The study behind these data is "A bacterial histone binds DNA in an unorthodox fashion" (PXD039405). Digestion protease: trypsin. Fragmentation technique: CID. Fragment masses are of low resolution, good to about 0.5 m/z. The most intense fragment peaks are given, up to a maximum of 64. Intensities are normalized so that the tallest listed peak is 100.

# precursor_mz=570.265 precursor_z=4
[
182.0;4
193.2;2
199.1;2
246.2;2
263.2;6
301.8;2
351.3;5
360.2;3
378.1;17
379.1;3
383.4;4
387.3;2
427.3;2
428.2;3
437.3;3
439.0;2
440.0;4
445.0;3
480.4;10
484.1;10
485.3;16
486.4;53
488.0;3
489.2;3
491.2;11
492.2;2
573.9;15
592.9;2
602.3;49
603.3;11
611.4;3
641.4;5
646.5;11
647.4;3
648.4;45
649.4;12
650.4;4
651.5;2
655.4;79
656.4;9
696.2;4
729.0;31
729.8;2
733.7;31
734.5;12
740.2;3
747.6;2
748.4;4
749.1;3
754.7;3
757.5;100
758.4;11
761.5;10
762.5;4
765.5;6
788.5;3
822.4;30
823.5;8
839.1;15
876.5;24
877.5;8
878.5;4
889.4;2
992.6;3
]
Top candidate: KDERLDMEEYM(ox)GYVENLK (prob. 90%)
Chemical formula: C97H152N24O35S2
Monoisotopic mass: 2277.0293 Da
Share of listed intensity explained: 58%
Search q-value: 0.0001
Source protein: HEPN domain-containing protein (B9G79_14565, A0A1Z3NB55)
Protein's organism: Bdellovibrio bacteriovorus
Order not fixed by the main ion series: K1-D6, M7-E9, V14-K18
Explained peaks:
485.3	y8++ or y4-H2O
486.4	b11+++
573.9	b9++
602.3	y5
603.3	y5 iso1
646.5	b10-H2O++
655.4	b10++
729.0	b11++
757.5	b12++ or b6
761.5	y12++
765.5	y6
822.4	y7
823.5	y7 iso1
839.1	b13++